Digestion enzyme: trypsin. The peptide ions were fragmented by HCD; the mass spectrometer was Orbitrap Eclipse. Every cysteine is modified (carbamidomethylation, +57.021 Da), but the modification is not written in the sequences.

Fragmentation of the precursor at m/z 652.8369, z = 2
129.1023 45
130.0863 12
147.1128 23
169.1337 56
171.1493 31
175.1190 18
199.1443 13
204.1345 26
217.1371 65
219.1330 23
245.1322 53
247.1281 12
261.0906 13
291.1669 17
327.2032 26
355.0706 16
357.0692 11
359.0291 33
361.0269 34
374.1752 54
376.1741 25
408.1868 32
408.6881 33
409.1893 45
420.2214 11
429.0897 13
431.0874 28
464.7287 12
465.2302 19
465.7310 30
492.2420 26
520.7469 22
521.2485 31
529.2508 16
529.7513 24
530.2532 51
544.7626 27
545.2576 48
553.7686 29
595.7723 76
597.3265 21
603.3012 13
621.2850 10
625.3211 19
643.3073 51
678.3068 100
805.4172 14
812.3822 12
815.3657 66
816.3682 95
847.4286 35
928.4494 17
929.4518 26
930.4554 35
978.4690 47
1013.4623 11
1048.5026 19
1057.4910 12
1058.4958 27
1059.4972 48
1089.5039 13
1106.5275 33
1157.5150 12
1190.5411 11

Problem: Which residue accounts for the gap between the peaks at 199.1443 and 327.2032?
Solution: Between the peaks lies a gap of 128.0589, matching glutamine (Q), for which the residue mass is 128.0586.

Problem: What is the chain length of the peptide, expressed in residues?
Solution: A total of 11 residues.

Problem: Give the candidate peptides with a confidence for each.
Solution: {"VVQMSNDDIKR": "99%"}

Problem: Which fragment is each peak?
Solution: 175.1190 y(1); 847.4286 y(7); 978.4690 y(8); 1106.5275 y(9); 553.7686 y(9)^2+; 603.3012 y(10)^2+; 199.1443 b(2); 327.2032 b(3); 1089.5039 y(9)-17; 544.7626 y(9)-18^2+; 545.2576 y(9)-17^2+; 171.1493 a(2)